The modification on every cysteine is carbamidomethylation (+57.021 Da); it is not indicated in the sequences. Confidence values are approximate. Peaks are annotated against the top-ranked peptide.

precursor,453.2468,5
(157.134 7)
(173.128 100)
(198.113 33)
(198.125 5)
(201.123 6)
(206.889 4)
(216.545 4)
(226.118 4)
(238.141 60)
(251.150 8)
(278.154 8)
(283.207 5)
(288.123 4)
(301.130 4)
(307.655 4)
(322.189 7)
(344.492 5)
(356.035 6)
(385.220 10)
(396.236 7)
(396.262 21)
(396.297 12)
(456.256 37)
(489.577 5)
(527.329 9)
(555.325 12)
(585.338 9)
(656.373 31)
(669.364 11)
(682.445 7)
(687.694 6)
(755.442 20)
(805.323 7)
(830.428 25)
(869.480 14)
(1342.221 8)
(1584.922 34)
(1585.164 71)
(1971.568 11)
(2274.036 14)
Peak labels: 278.154 (y_2 +MK), 830.428 (y_6), 201.123 (b_2 +SI), 585.338 (b_5 +LRD), 656.373 (b_6 +A), 755.442 (b_7 +V), 869.480 (b_8 +N), 173.128 (a_2), 322.189 (int(ALH)), 385.220 (int(LRD)), 456.256 (int(LRDA))
Proposed peptide: SILRDAVNELALHYFNKMK [high]
Modifications: none; Calculated monoisotopic mass: 2261.1991 Da; Precursor error: -0.6 ppm; Explained intensity: 41%; Protein match: T-complex protein 1 subunit delta (G4VHD9); Position in protein: 302-320; Measured neutral mass: 2261.198 Da

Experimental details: The sample under study is from Schistosoma mansoni. Experimental condition: material: esophageal fragment; time: adult, 45 days after mouse infection. The protease here was trypsin.